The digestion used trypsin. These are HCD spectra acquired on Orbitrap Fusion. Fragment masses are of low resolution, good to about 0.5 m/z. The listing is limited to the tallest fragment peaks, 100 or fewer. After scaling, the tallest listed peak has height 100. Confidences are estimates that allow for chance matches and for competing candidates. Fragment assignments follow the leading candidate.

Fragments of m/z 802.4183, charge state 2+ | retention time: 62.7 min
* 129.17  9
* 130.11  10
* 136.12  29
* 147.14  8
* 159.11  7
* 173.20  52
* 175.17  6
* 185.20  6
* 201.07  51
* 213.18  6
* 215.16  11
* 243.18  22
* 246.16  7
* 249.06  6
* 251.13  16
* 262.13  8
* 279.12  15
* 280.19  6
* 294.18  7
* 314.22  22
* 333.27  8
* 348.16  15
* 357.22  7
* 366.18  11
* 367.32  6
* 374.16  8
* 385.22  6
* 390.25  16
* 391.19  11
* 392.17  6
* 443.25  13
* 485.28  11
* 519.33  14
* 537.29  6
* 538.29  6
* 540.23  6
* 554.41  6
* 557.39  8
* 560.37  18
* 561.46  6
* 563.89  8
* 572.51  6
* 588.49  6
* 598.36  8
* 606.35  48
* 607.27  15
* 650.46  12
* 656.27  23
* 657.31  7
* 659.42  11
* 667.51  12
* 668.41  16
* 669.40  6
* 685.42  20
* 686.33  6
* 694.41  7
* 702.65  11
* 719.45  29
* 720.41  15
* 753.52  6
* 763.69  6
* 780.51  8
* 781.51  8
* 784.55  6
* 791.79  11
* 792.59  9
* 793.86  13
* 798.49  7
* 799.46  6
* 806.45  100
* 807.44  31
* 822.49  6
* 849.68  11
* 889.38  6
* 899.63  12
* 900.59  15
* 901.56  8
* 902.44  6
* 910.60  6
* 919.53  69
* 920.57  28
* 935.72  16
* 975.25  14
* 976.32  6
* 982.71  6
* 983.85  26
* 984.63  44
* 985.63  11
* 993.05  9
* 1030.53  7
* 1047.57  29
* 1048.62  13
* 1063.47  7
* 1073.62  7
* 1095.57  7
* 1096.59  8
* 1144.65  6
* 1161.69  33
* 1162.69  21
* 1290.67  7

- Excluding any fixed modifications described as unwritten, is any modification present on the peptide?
  Negative.

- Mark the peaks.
  173.20 (a2), 175.17 (y1), 201.07 (b2), 262.13 (y2), 314.22 (b3), 333.27 (y3), 390.25 (y4), 443.25 (b4), 519.33 (y5), 540.23 (b5-NH3), 557.39 (b5), 606.35 (y6), 607.27 (y6 isotope), 667.51 (b6-H2O), 668.41 (b6-NH3), 669.40 (b6-NH3 isotope), 685.42 (b6), 686.33 (b6 isotope), 702.65 (y13^2+), 719.45 (y7), 720.41 (y7 isotope), 780.51 (b7-H2O), 781.51 (b7-NH3), 798.49 (b7), 806.45 (y8), 807.44 (y8 isotope), 919.53 (y9), 920.57 (y9 isotope), 1030.53 (y10-NH3), 1047.57 (y10), 1048.62 (y10 isotope), 1144.65 (y11-NH3), 1161.69 (y11), 1162.69 (y11 isotope), 1290.67 (y12)

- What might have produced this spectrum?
  TVLENQLSISEGASR - 99%

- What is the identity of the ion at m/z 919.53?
  m/z 919.53, ion y9, the last 9 residues (LSISEGASR), charge 1+.

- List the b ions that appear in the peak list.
  b2, b3, b4, b5, b6 and b7.

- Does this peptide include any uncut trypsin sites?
  No missed sites.

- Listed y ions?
  y1, y2, y3, y4, y5, y6, y7, y8, y9, y10, y11, y12 and y13.